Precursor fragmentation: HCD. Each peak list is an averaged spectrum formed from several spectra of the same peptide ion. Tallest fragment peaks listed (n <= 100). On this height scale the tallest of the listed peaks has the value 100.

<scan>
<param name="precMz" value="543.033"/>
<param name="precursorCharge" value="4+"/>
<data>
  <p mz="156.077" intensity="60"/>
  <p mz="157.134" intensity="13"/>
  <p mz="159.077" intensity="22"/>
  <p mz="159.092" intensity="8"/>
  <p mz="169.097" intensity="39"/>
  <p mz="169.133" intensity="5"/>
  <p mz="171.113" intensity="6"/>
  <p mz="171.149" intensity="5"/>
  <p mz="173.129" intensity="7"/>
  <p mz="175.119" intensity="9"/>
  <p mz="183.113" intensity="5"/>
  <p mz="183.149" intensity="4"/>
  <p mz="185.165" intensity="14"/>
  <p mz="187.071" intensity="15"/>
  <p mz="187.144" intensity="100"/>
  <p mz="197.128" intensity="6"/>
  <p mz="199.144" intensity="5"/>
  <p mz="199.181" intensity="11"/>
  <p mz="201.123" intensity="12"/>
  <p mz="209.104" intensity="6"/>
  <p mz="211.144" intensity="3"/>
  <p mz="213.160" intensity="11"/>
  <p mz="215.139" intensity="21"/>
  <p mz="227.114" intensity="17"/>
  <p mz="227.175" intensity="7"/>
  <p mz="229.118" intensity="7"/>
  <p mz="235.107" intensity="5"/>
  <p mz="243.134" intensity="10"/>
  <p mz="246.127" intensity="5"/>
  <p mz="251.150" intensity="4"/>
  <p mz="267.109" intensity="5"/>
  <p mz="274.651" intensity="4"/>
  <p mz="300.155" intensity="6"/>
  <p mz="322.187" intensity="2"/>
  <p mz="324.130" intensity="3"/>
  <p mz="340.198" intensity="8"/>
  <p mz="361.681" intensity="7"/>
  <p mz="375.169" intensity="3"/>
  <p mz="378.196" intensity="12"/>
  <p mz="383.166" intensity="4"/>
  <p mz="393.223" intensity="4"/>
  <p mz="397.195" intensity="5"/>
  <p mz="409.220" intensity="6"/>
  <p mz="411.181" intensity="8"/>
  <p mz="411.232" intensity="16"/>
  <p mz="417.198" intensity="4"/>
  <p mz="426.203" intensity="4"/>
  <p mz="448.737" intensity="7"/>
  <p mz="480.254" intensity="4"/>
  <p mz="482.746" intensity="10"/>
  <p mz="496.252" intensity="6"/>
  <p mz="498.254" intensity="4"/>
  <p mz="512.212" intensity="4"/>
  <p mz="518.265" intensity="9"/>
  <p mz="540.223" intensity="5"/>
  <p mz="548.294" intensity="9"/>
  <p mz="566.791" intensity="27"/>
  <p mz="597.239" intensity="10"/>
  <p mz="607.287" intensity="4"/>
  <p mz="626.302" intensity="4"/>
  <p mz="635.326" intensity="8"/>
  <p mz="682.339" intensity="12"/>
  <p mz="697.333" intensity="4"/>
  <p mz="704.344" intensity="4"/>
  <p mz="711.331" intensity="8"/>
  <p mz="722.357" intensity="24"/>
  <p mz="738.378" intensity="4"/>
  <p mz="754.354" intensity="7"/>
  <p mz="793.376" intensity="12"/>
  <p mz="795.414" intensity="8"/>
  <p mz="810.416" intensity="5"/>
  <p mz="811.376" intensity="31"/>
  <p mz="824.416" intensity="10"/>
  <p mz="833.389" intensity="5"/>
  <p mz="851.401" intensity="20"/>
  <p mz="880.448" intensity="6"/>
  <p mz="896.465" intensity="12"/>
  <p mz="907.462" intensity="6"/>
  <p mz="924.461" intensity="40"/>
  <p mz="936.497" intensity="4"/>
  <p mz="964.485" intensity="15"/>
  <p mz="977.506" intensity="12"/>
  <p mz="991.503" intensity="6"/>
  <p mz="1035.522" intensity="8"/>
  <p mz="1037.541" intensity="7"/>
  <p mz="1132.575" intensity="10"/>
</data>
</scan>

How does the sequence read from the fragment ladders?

Neutral mass 2168.103 Da (precursor m/z 543.033, 4+).

Series: y; read from: C-terminus; start: water plus a proton (19.018):
y1 156.077: +137.059 = H
y2 227.114: +71.037 = A
y3 340.198: +113.084 = L/I
y4 411.232: +71.034 = A
y5 548.294: +137.062 = H
y6 635.326: +87.032 = S
y7 722.357: +87.031 = S
y8 851.401: +129.044 = E
y9 964.485: +113.084 = L/I
y10 1035.522: +71.037 = A
y11 1132.575: +97.053 = P
Step from the final y ion to the whole peptide (MH+): 1036.54 = an unread stretch

b ladder as read from the N-terminus, with a proton (1.007) as the base:
b2 215.139: +214.132 = perhaps L/I + T (order unknown)
b? 375.169: +160.030 = perhaps C + G (order unknown)
b? 754.354: +379.185 = an unread stretch
b? 811.376: +57.022 = G
b? 924.461: +113.085 = L/I
b? 1037.541: +113.080 = L/I

Reading, N- to C-terminus: [214.132][160.030][379.185]GLLPALESSHALAH (unresolved stretches are given as masses). L stands for leucine or isoleucine, which have the same mass.

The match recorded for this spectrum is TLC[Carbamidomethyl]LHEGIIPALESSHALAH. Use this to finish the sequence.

Gap 214.132 -> TL (214.132)
Gap 160.030 -> C[Carbamidomethyl] (160.031)
Gap 379.185 -> LHE (379.186)
Its calculated mass is 2168.105 Da, and the precursor gives 2168.103.

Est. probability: 0.99
Peak assignments: 156.077: y1; 227.114: y2; 340.198: y3; 411.232: y4; 548.294: y5; 274.651: y5++; 635.326: y6; 722.357: y7; 361.681: y7++; 851.401: y8; 426.203: y8++; 964.485: y9; 482.746: y9++; 1035.522: y10; 518.265: y10++; 1132.575: y11; 566.791: y11++; 378.196: y11+++; 215.139: b2; 375.169: b3; 754.354: b6; 811.376: b7; 924.461: b8; 1037.541: b9; 209.104: y2-H2O; 322.187: y3-H2O; 393.223: y4-H2O; 704.344: y7-H2O; 833.389: y8-H2O; 417.198: y8-H2O++; 197.128: b2-H2O; 187.144: a2; 896.465: a8; 159.077: internal EG-CO; 169.097: internal PA; 171.113: internal GI; 183.149: internal IP-CO; 187.071: internal EG; 199.181: internal II-CO; 211.144: internal IP; 227.175: internal II; 243.134: internal LE; 251.150: internal LH; 267.109: internal HE; 300.155: internal EGI; 324.130: internal HEG; 383.166: internal SSHA; 409.220: internal SHAL; 411.181: internal C[Carbamidomethyl]LH; 498.254: internal PALES; 540.223: internal C[Carbamidomethyl]LHE